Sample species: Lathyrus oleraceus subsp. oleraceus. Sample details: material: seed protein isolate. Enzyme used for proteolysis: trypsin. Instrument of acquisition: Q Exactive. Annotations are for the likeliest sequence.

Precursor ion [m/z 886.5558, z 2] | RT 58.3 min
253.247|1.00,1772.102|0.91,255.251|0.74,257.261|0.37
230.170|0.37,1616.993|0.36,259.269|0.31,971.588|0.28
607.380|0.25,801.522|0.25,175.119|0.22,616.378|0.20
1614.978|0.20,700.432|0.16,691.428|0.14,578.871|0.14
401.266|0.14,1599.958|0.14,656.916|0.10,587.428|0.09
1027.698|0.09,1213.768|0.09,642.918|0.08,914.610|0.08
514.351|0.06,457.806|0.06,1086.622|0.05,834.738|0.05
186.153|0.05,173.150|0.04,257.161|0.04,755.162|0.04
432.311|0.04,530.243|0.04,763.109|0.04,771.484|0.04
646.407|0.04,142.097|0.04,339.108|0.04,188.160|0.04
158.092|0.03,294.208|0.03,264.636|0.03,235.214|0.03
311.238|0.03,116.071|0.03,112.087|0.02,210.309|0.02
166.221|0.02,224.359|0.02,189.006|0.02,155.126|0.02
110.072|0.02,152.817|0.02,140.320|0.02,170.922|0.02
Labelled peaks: 1772.102 precursor+, 230.170 whole tag, 971.588 y9+, 607.380 b7++, 801.522 b3+, 175.119 y1+, 616.378 y6+, 700.432 b9++, 691.428 b9-H2O++, 578.871 b6++, 656.916 b8++, 587.428 b1+, 1027.698 b5+, 1213.768 b7+, 914.610 b4+, 1086.622 y10+, 257.161 y2-NH3+, 158.092 y1-NH3+, 112.087 imm R-NH3
Top candidate: (+229.16)-K(+229.16)VDLLEGVSVVR
Confidence: near certain, 99%
Competing matches: none
Modifications: a TMT 6/10/11-plex tag on the N-terminus and a TMT 6/10/11-plex tag on K1
Calculated mass: 1771.0973 Da
Source protein: 60S ribosomal protein L9 (KIW84_021939, A0A9D4Y9Y6)
Species: Pisum sativum
Neutral mass: 1771.097 Da
Order taken from the database: none